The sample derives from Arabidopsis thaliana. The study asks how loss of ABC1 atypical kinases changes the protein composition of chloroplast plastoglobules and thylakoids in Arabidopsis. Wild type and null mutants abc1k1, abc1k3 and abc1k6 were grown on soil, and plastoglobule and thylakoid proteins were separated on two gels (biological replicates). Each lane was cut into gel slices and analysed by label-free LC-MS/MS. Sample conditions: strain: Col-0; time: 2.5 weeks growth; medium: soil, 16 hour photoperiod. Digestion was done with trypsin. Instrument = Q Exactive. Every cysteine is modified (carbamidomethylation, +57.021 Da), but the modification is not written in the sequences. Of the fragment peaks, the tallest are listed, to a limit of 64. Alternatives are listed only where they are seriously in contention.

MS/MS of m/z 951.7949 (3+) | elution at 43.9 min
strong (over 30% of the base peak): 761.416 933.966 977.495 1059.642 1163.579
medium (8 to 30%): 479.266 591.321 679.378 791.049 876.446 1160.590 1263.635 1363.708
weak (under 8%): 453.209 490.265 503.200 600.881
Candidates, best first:
- EAGAAVAAESSTGTWTTVWTDGLTSLDR, probability 0.90
Mods: none; Chemical formula: C122H189N33O46; Calculated mass: 2852.3464 Da; Observed mass: 2852.363 Da
Marked peaks: 490.27 y4 | 591.32 y5 | 761.42 y7 | 876.45 y8 | 977.50 y9 | 1163.58 y10 | 1363.71 y12